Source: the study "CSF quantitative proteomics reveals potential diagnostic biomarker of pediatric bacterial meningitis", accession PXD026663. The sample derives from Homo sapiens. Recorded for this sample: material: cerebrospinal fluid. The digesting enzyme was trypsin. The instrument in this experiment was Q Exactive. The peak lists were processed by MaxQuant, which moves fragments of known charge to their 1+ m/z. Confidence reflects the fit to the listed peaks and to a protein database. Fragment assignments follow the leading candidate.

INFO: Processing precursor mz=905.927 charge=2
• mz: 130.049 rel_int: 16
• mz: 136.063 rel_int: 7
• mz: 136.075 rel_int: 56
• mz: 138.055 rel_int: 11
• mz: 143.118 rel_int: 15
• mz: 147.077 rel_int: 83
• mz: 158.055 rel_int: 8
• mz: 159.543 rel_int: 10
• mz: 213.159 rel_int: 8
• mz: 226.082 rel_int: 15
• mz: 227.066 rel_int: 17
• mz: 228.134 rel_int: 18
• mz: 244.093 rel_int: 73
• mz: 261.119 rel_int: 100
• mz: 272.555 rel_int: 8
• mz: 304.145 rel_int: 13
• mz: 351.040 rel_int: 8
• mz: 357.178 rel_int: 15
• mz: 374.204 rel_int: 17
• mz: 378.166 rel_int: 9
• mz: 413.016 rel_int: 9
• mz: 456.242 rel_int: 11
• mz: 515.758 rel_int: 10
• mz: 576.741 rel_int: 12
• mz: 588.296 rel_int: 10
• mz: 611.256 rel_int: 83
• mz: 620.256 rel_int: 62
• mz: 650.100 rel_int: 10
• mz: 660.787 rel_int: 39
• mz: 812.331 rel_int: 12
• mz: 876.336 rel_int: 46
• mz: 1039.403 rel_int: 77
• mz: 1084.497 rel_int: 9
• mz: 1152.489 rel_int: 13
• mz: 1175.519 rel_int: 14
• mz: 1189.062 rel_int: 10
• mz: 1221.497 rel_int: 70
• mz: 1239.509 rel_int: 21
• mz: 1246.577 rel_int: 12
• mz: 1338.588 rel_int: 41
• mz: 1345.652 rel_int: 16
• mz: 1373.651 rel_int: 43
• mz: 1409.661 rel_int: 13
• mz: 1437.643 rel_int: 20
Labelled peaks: 147.077 (y1), 261.119 (y2), 374.204 (y3), 304.145 (b2), 876.336 (b7), 1039.403 (b8), 1152.489 (b9), 576.741 (b9(2+)), 1239.509 (b10), 620.256 (b10(2+)), 1338.588 (b11), 1437.643 (b12), 130.049 (y1-17), 244.093 (y2-17), 357.178 (y3-17), 456.242 (y4-17), 812.331 (b7-64), 1175.519 (b10-64), 1221.497 (b10-18), 611.256 (b10-18(2+)), 660.787 (b11-18(2+)), 1373.651 (b12-64), 1409.661 (a12), 213.159 (internal VL), 228.134 (internal LN), 136.075 (imm Y)
Top hit: RM(+15.99)PC(+57.02)AEDYLSVVLNQ (0.95)
Modifications: oxidation on M2 and carbamidomethylation on C4
Elemental formula: C76H123N21O26S2
Explained intensity: 83%
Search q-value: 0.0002
Source protein: Albumin (ALB, P02768)
Position in protein: 469-483
Taxon: Homo sapiens
Precursor neutral mass: 1809.839 Da